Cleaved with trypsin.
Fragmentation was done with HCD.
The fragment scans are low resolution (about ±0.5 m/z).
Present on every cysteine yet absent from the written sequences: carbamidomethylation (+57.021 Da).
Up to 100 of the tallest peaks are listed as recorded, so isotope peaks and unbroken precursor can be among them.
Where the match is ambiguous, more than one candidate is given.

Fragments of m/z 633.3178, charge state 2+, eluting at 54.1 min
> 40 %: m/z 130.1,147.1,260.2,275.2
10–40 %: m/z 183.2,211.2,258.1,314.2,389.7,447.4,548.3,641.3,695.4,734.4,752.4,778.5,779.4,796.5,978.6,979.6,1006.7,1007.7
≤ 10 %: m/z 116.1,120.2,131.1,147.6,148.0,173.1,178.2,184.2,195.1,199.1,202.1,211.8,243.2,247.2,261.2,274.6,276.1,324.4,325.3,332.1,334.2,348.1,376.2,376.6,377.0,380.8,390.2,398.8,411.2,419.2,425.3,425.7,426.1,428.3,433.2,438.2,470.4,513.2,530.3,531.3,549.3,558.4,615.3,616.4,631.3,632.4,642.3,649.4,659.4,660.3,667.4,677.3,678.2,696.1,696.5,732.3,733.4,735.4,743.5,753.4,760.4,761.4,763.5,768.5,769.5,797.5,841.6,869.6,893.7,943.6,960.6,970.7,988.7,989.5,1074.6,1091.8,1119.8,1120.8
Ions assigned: y1 +Q (147.1), y2 +L (260.2), y4 +PL (470.4), b2 +HH (275.2), b3 +G (332.1), b4 +S (419.2), b5 +E (548.3), b6 +F (695.4), b7 +T (796.5), b8++ +P (447.4), b9 +L (1006.7), y1-NH3 (130.1), y2-NH3 (243.2), b2-NH3 (258.1), b3-H2O (314.2), b5-H2O (530.3), b6-H2O (677.3), b7-H2O (778.5), a2 (247.2), a6 (667.4), immonium F (120.2), b5 M+1 (549.3), b6-H2O M+1 (678.2), b7-H2O M+1 (779.4), b7 M+1 (797.5), b9 M+1 (1007.7)
Rank 1: HHGSEFTPLLQ - 99%
PTMs: none | Intensity explained: 57% | Bonds covered: 9 of 10 | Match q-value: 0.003 | Neutral mass: 1264.621 Da | Residues the ladder does not order: none